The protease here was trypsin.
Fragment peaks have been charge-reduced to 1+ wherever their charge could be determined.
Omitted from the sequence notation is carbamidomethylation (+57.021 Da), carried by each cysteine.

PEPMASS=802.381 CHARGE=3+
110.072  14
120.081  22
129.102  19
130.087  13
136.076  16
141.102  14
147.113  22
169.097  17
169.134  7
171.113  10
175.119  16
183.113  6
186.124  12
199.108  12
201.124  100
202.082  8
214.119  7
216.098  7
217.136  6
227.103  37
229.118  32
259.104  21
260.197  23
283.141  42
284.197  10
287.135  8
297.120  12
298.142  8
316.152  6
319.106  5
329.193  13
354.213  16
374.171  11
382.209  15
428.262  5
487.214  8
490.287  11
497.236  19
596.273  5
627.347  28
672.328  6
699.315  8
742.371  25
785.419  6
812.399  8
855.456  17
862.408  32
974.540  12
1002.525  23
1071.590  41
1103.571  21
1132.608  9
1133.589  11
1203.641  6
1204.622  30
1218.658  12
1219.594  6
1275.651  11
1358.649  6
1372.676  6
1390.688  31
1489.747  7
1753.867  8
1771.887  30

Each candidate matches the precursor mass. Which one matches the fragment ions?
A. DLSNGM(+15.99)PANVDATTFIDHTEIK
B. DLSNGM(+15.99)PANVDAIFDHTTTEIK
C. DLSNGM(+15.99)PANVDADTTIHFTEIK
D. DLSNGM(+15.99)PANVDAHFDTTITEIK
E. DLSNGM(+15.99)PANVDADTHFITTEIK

A fits best. Count the b and y ions that match: 16 for A, 11 for B, 11 for C, 11 for D and 11 for E.

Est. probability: 99%
Ions assigned: 147.113 = y1, 260.197 = y2, 490.287 = y4, 627.347 = y5, 742.371 = y6, 855.456 = y7, 1002.525 = y8, 1103.571 = y9, 1204.622 = y10, 1275.651 = y11, 1390.688 = y12, 1489.747 = y13, 1771.887 = y16, 229.118 = b2, 316.152 = b3, 487.214 = b5, 129.102 = y1-18, 130.087 = y1-17, 1372.676 = y12-18, 1753.867 = y16-18, 298.142 = b3-18, 201.124 = a2, 141.102 = PA-28 internal, 169.097 = PA internal, 186.124 = NV-28 internal, 202.082 = SN internal, 214.119 = NV internal, 259.104 = SNG internal, 283.141 = PAN internal, 319.106 = NGM(+15.99) internal, 382.209 = PANV internal, 497.236 = PANVD internal, 110.072 = Imm-H, 120.081 = Imm-F